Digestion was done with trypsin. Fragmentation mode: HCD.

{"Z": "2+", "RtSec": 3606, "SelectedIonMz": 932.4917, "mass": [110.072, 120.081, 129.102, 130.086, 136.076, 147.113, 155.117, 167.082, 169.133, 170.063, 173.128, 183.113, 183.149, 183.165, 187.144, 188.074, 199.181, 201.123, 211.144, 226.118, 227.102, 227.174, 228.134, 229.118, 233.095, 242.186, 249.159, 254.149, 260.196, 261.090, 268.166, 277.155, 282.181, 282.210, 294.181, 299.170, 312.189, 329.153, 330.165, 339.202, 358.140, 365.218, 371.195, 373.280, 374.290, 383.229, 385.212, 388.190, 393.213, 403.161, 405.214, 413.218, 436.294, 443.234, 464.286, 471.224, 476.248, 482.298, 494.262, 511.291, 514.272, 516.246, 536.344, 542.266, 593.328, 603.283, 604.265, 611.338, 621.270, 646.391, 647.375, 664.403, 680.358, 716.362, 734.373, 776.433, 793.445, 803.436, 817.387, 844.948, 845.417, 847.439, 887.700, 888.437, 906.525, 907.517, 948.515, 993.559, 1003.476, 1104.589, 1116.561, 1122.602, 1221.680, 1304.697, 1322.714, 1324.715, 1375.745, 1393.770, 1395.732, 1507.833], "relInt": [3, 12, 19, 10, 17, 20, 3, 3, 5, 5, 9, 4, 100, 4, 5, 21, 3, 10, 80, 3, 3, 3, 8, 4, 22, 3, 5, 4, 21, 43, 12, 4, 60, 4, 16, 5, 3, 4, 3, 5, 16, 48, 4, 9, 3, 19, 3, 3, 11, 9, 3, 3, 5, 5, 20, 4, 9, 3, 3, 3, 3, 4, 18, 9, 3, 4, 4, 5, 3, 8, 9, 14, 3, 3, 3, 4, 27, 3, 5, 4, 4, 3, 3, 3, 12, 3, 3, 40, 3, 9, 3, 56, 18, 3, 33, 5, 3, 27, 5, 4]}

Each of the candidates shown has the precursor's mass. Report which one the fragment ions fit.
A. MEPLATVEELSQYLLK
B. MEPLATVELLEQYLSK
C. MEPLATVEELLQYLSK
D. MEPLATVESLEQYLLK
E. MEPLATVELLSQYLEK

D - MEPLATVESLEQYLLK.

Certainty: 0.99
Peak identities: 147.113 -> y1, 260.196 -> y2, 373.280 -> y3, 536.344 -> y4, 664.403 -> y5, 793.445 -> y6, 906.525 -> y7, 993.559 -> y8, 1122.602 -> y9, 1221.680 -> y10, 611.338 -> y10²⁺, 1322.714 -> y11, 1393.770 -> y12, 261.090 -> b2, 358.140 -> b3, 471.224 -> b4, 542.266 -> b5, 129.102 -> y1-H2O, 130.086 -> y1-NH3, 242.186 -> y2-H2O, 647.375 -> y5-NH3, 1104.589 -> y9-H2O, 1304.697 -> y11-H2O, 1375.745 -> y12-H2O, 233.095 -> a2, 443.234 -> a4, 514.272 -> a5, 282.181 -> PLA internal, 330.165 -> TVE internal, 371.195 -> LEQ internal, 383.229 -> PLAT internal, 405.214 -> QYL internal, 482.298 -> PLATV internal, 136.076 -> imm. Y